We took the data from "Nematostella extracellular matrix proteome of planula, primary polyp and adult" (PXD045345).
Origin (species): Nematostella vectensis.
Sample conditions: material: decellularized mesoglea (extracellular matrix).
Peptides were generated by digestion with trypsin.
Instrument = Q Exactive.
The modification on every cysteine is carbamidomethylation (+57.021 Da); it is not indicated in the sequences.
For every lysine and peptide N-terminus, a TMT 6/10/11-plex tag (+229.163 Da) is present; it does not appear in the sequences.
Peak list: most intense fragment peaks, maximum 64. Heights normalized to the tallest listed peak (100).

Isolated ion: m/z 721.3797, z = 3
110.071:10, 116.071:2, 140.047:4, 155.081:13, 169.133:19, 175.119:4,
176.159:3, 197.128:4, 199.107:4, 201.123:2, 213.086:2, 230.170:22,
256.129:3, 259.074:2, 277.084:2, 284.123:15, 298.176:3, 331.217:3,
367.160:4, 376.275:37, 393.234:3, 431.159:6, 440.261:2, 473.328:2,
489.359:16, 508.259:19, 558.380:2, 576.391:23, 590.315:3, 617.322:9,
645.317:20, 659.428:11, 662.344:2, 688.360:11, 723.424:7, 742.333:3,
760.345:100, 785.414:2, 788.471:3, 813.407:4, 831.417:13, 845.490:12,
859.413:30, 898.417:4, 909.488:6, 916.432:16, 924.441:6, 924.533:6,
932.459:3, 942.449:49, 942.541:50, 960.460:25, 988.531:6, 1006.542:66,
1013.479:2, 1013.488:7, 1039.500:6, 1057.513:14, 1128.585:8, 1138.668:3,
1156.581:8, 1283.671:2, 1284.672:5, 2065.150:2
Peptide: YDHDVTPVPGEM[Oxidation]SLK, almost certain
Calculated monoisotopic mass: 2161.1131 Da; Precursor error: +1.9 ppm; Share of listed intensity explained: 87%; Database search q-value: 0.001
Annotation:
y1	376.275
y2	489.359
y3	576.391
y4	723.424
y6	909.488
y7	1006.542
b1	393.234
b2	508.259
b3	645.317
b4	760.345
b5	859.413
b6	960.460
b7	1057.513
b8	1156.581
y3-H2O	558.380
y4-CH4SO	659.428
y5-CH4SO	788.471
y6-CH4SO	845.490
y7-CH4SO	942.541
y7-H2O	988.531
y9-CH4SO	1138.668
b4-H2O	742.333
b6-H2O	942.449
b7-H2O	1039.500
a3	617.322
a5	831.417
a6	932.459
a8	1128.585
PG internal	155.081
PV-CO internal	169.133
PV internal	197.128
TP internal	199.107
VT internal	201.123
EM[Oxidation]-H2O internal	259.074
EM[Oxidation] internal	277.084
PGE internal	284.123
VTP internal	298.176
PGEM[Oxidation] internal	431.159
Imm-H	110.071
cleaved tag	230.170